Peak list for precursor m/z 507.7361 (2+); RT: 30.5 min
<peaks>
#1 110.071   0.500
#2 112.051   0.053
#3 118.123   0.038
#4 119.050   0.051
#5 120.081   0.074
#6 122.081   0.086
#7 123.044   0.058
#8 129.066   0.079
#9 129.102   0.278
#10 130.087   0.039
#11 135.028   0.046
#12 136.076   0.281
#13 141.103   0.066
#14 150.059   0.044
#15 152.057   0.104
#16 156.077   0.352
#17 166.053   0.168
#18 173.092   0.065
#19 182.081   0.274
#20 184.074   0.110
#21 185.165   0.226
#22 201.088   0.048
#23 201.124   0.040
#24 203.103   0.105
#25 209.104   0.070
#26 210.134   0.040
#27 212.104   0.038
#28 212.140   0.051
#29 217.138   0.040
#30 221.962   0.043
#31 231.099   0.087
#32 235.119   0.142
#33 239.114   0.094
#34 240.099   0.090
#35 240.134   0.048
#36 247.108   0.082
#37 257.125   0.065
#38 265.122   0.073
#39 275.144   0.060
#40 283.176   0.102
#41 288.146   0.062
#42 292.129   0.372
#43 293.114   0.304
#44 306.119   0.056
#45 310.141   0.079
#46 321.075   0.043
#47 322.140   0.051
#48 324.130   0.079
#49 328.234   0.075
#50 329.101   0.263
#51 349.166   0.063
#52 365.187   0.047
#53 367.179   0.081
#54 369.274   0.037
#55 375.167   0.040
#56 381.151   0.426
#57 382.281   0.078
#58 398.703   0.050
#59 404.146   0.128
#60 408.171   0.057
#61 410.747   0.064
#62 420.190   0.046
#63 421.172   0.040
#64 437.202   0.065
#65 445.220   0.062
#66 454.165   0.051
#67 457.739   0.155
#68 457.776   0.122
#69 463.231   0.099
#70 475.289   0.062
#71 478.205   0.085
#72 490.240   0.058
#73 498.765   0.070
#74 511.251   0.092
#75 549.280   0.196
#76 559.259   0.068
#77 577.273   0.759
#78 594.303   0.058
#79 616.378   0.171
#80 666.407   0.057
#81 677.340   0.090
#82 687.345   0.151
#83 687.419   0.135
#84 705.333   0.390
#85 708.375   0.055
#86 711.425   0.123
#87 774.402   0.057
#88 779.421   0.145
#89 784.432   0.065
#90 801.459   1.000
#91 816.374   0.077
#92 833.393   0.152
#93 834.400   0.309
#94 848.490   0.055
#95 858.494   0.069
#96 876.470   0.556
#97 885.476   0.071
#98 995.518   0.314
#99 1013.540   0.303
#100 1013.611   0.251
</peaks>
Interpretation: HADGPVQQY - 99%
Mods: none; Theoretical neutral mass: 1013.4567 Da; Precursor error: +1.0 ppm; Matched intensity: 32%; Bonds covered: 7 of 8; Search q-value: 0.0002; Measured neutral mass: 1013.458 Da; Order not shown by the fragments: H1-A2
Fragment matches: 182.081 y1 | 310.141 y2 | 209.104 b2 | 324.130 b3 | 381.151 b4 | 478.205 b5 | 577.273 b6 | 705.333 b7 | 833.393 b8 | 292.129 y2-H2O | 293.114 y2-NH3 | 420.190 y3-H2O | 421.172 y3-NH3 | 306.119 b3-H2O | 559.259 b6-H2O | 549.280 a6 | 677.340 a7 | 110.071 immonium H | 136.076 immonium Y

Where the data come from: Taxon: Homo sapiens. The sample: material: primary tumor tissue (sigmoid colon); clinical group: colon adenocarcinoma; extract: HLA class I peptides (W6/32 immunoprecipitation). Note that the peptides were measured with no protease digestion. The spectra were recorded on Orbitrap Ascend.